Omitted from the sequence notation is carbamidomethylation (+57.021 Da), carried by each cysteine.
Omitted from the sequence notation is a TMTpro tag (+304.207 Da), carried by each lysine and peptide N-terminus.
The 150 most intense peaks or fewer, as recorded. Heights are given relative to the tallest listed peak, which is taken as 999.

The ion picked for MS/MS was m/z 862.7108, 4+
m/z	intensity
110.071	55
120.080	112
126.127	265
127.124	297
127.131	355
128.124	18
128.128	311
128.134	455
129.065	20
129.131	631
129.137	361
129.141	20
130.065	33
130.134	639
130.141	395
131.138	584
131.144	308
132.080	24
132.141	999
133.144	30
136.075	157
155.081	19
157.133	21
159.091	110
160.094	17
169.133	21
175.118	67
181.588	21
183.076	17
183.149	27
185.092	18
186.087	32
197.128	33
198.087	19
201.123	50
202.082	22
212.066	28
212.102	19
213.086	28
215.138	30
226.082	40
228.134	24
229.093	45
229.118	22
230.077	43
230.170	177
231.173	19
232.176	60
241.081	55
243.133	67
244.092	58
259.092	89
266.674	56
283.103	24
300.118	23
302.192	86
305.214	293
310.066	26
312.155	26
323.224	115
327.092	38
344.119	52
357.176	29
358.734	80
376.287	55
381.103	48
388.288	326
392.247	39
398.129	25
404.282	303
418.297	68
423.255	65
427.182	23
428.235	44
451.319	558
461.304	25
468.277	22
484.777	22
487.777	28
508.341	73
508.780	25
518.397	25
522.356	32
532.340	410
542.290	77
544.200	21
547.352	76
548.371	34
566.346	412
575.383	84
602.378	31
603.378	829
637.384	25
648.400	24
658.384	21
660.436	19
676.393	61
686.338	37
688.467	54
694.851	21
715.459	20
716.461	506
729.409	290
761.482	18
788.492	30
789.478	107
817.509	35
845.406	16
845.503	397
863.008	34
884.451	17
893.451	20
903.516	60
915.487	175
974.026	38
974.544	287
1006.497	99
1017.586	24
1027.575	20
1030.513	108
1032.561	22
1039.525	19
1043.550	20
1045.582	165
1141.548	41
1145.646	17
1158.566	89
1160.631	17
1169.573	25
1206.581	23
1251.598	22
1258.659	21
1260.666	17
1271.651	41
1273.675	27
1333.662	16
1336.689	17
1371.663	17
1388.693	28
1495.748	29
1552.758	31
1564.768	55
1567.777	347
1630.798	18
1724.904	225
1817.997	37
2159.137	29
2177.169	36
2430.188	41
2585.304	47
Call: VQALEEANNDLENKIQDWYDK (prob. 0.99)
Mods: only the fixed ones; Chemical formula: C134[13C]21H242N32[15N]6O49; Theoretical neutral mass: 3446.8139 Da; Precursor mass error: +0.0 ppm; Share of listed intensity explained: 77%; Bonds covered: 18 of 20; Residues the ladder does not order: N13-K14
What each peak is:
  126.127 reporter
  127.124 reporter
  127.131 reporter
  128.124 reporter
  128.128 reporter
  128.134 reporter
  129.131 reporter
  129.137 reporter
  129.141 reporter
  130.134 reporter
  130.141 reporter
  131.138 reporter
  131.144 reporter
  132.141 reporter
  133.144 reporter
  136.075 Imm-Y
  159.091 Imm-W
  160.094 Imm-W isotope
  186.087 int. AN
  201.123 int. DL-CO
  202.082 int. ND-CO
  215.138 int. LE-CO
  226.082 int. EN-H2O
  229.093 int. NN
  229.118 int. DL
  230.077 int. ND
  241.081 int. EE-H2O
  243.133 int. LE
  244.092 int. EN
  259.092 int. EE
  305.214 tag ion
  344.119 int. NND
  357.176 int. LEN
  376.287 a1
  404.282 b1
  451.319 y1
  532.340 b2
  547.352 int. NK
  566.346 y2
  575.383 a3
  603.378 b3
  658.384 int. ENK-H2O
  660.436 int. NKI
  676.393 int. ENK
  688.467 a4
  716.461 b4
  729.409 y3
  788.492 int. NKIQ
  789.478 int. LENK
  817.509 a5
  845.503 b5
  915.487 y4
  974.026 y10^2
  974.544 b6
  1017.586 a7
  1027.575 b7-H2O
  1030.513 y5
  1045.582 b7
  1141.548 y6-NH3
  1158.566 y6
  1258.659 b17-NH3^2
  1271.651 y7
  1273.675 b9
  1371.663 b10-NH3
  1388.693 b10
  1817.997 y9
  2159.137 b14-H2O
  2177.169 b14
  2585.304 y16-H2O

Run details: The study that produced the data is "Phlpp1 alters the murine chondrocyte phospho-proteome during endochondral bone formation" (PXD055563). Source organism: Mus musculus. Conditions of this sample: material: chondrocytes; extract: total protein (unenriched); fraction: 01. Peptides were produced with trypsin as the protease. Instrument: Orbitrap Fusion Lumos.